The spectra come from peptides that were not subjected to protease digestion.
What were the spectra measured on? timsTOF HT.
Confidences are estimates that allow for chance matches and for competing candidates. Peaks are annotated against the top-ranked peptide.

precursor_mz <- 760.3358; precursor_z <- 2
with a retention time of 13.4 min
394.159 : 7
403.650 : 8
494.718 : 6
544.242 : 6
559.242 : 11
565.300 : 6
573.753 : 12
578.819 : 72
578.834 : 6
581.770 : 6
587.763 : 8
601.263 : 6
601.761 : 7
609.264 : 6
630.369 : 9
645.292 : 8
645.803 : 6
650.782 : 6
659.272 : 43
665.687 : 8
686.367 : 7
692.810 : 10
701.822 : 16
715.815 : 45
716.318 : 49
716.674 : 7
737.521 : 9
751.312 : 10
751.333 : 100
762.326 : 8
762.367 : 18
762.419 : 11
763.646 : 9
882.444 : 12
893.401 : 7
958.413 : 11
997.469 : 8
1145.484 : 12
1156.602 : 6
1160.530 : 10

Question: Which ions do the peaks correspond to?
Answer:
882.444,y8
997.469,y9
1160.530,y10
645.292,y11 2+
893.401,b7
1145.484,b9
601.761,b10 2+
659.272,b11 2+
715.815,b12 2+
609.264,y6-H2O
751.333,prec-H2O 2+
394.159,internal TEY
716.318,b12 2+ M+1

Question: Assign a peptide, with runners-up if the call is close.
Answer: ETEYDVRDHGDLA
Confidence: 0.99

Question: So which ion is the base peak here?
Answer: Identity of m/z 751.333: prec-H2O 2+ - the whole peptide after loss of water.

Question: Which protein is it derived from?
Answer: Arginase-1 (Arg1, Q61176), residues 42 to 54.

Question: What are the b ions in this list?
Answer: b7, b9, b10, b11 and b12.

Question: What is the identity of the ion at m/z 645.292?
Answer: m/z 645.292: y11 2+, the last 11 residues (EYDVRDHGDLA), charge 2+.